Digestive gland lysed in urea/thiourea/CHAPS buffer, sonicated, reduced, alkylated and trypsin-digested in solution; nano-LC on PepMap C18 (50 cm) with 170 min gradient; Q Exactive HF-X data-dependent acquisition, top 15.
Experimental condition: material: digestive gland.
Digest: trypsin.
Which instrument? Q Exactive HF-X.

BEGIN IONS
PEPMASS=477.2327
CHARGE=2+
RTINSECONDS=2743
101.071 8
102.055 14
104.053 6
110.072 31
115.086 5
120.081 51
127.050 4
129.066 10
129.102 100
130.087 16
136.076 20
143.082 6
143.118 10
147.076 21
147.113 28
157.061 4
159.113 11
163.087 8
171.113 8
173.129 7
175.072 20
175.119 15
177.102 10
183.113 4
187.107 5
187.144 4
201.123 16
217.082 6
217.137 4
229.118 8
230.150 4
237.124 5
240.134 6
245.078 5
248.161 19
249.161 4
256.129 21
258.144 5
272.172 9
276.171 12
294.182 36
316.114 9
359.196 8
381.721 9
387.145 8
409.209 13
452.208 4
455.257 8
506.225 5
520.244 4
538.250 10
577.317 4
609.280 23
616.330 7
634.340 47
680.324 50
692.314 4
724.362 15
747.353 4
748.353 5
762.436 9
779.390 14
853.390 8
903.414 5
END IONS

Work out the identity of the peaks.
147.113  y1 +K
294.182  y2 +F
409.209  y3 +D
538.250  y4 +E
680.324  y6 +AA
779.390  y7 +V
175.072  b2 +SS
129.102  y1-H2O
130.087  y1-NH3
276.171  y2-H2O
520.244  y4-H2O
157.061  b2-H2O
256.129  b3-H2O
147.076  a2
240.134  internal-SVA-H2O
258.144  internal-SVA
316.114  internal-AED
102.055  immonium E
120.081  immonium F

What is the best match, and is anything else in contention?
SSVAAEDFK
Confidence in the match: very strong, 99%

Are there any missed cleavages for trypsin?
Missed sites: 0.

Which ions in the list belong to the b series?
b2.

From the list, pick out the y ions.
y1, y2, y3, y4, y6 and y7.